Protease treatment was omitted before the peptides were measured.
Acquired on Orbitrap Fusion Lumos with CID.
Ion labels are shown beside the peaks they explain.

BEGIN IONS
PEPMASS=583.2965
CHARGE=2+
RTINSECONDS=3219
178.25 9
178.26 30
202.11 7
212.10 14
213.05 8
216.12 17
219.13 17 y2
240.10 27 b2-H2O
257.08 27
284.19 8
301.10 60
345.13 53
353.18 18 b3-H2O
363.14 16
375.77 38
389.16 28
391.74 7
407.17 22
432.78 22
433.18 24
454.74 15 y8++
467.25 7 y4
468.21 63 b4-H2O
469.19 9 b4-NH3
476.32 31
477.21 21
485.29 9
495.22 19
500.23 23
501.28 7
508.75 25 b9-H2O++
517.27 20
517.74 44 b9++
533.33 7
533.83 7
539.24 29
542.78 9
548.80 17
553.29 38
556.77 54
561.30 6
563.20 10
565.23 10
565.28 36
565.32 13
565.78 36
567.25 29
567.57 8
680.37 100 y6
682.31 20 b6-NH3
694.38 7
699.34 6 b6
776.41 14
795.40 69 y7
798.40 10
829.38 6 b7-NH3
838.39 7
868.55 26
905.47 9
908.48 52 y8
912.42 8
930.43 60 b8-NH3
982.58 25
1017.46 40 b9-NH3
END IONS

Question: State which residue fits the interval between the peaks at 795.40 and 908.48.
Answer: The gap amounts to 113.08; the matching residue is leucine or isoleucine (L/I) at residue mass 113.08.

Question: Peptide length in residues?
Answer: Residue count: 10.

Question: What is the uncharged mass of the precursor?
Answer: The neutral mass is 1164.578 Da, from (m/z − 1.00728) × 2.

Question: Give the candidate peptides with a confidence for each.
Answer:
1. QEIDGRFTSI: firm

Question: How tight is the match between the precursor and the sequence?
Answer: That is an error of +0.8 ppm, since the calculated m/z is 583.2960.